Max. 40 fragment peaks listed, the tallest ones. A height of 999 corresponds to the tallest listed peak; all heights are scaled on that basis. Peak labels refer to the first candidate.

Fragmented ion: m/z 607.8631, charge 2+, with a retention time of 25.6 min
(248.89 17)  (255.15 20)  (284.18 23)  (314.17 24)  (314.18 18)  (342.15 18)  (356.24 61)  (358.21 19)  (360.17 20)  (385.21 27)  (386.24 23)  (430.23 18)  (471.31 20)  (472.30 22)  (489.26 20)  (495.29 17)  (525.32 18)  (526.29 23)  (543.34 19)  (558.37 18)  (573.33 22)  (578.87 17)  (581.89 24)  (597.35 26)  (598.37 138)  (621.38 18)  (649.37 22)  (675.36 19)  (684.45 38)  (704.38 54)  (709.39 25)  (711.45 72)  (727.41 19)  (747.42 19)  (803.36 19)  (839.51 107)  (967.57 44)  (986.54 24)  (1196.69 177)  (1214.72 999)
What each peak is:
m/z 598.37: b6
m/z 711.45: b7 +I
m/z 356.24: b7²⁺
m/z 839.51: b8 +Q
m/z 967.57: b9 +Q
m/z 358.21: y3-H2O
m/z 727.41: y7-H2O
m/z 526.29: b10-NH3²⁺
m/z 1214.72: prec
Candidate sequences:
* RLSIAGIQQTK, probability 90%
Mods: none; Chemical formula: C52H95N17O16; Matched intensity: 64%; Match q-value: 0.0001; From protein: M16 family peptidase (CCNA_02661, A0A0H3CB39); Residues: 622-632; Observed mass: 1213.712 Da

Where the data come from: The sample was obtained from Caulobacter vibrioides NA1000. Sample conditions: strain: NA1000; material: whole cells. Protease for the digest: trypsin. The peptides were measured on timsTOF Pro.